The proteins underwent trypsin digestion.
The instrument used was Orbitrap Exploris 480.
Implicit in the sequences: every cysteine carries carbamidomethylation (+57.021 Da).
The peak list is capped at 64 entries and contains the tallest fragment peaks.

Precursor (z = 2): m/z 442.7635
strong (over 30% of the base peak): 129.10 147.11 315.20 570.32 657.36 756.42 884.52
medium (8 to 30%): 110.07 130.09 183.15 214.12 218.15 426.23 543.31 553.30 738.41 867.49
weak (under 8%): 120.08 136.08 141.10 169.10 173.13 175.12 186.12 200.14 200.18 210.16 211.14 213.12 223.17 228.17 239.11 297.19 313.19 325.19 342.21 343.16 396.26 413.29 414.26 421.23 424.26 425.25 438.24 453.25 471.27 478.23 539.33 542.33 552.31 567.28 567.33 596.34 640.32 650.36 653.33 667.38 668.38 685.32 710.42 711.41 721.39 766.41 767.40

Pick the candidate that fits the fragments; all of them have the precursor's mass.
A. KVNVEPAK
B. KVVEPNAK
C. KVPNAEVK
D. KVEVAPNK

A, namely KVNVEPAK.

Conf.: very high
Labelled peaks: y_1 147.11, y_2 218.15, y_3 315.20, y_5 543.31, y_6 657.36, y_7 756.42, b_2 228.17, b_3 342.21, b_5 570.32, b_6 667.38, b_7 738.41, y_1-H2O 129.10, y_1-NH3 130.09, y_2-H2O 200.14, y_3-H2O 297.19, y_4-H2O 426.23, y_6-NH3 640.32, b_2-H2O 210.16, b_2-NH3 211.14, b_3-NH3 325.19, b_5-H2O 552.31, b_5-NH3 553.30, b_7-NH3 721.39, a_2 200.18, a_5 542.33, a_7 710.42, precursor 884.52, internal-PA-CO 141.10, internal-PA 169.10, internal-VN-CO 186.12, internal-VN 214.12, internal-VNV 313.19, internal-NVE 343.16